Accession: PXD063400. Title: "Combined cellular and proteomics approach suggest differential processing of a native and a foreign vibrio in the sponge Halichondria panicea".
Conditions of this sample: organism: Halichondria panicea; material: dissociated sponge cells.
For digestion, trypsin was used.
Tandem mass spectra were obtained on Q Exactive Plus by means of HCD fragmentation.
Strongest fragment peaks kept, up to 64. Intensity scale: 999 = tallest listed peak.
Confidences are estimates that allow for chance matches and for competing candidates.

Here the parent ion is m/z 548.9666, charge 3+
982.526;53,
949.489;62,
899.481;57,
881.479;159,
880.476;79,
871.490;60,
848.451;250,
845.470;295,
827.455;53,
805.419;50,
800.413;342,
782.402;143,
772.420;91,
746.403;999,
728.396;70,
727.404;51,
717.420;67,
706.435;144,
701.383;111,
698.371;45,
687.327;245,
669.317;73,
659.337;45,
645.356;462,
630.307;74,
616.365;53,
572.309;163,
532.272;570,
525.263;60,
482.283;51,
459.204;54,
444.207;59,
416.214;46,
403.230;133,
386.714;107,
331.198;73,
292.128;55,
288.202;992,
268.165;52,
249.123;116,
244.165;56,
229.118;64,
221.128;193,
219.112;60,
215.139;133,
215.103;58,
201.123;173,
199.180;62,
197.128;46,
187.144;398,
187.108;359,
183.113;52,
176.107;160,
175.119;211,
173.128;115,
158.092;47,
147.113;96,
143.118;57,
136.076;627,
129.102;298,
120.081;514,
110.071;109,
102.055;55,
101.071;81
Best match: LDKTGDGIVTIEDLR
Confidence: leaning
Runners-up: LDKTGDGVITIEDLR (doubtful)
These differ by one swap of neighbours.
Measured neutral mass: 1643.878 Da
Peak labels, taking the likeliest candidate:
175.119	y1
288.202	y2
403.230	y3
532.272	y4
645.356	y5
746.403	y6
845.470	y7
229.118	b2
630.307	b6
687.327	b7
800.413	b8
899.481	b9
158.092	y1-NH3
728.396	y6-H2O
827.455	y7-H2O
669.317	b7-H2O
782.402	b8-H2O
881.479	b9-H2O
982.526	b10-H2O
201.123	a2
659.337	a7
772.420	a8
871.490	a9
187.144	int(TI-CO)
197.128	int(TI-H2O)
215.139	int(TI)
459.204	int(TIED)
102.055	immonium E